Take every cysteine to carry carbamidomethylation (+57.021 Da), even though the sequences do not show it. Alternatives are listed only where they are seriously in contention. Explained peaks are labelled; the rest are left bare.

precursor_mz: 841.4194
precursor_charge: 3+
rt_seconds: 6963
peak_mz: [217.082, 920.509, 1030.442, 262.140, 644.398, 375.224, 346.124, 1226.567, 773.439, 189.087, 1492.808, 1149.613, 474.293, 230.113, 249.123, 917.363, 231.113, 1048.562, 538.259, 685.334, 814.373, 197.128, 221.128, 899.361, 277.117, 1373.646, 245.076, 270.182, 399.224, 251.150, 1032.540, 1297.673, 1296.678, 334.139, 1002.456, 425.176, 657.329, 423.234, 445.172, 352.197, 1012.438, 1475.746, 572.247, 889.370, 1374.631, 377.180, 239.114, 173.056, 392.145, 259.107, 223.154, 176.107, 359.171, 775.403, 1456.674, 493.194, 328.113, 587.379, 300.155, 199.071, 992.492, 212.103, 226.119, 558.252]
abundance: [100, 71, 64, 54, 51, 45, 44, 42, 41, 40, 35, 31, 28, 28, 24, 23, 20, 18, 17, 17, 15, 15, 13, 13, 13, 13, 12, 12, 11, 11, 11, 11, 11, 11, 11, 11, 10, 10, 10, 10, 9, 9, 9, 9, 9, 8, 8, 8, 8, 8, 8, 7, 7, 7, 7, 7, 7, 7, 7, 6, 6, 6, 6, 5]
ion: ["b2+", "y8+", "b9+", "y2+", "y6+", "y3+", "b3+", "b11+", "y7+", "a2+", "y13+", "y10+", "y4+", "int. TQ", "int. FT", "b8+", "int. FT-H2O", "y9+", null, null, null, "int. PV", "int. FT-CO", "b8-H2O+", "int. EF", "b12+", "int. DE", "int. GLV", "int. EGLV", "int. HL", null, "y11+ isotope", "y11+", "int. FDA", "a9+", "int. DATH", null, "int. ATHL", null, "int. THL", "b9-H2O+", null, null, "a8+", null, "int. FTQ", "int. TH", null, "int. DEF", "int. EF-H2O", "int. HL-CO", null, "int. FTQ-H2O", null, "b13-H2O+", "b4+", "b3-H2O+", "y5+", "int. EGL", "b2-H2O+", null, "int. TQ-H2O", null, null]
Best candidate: TDEFDATHLPVFTQFEGLVIDK (prob. 0.99)
Elemental formula: C116H172N26O37
Calculated mass: 2521.2377 Da
Precursor mass error: -0.5 ppm
Matched intensity: 88%
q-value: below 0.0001
Order not shown by the fragments: T1-D2, D5-H8, P10-V11, D21-K22

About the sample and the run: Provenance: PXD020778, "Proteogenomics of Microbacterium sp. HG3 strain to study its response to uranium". Sampled organism(s): Microbacterium sp. Experimental condition: strain: HG3. Enzymatic digestion was performed using trypsin. Tandem mass spectra were obtained on Q Exactive HF.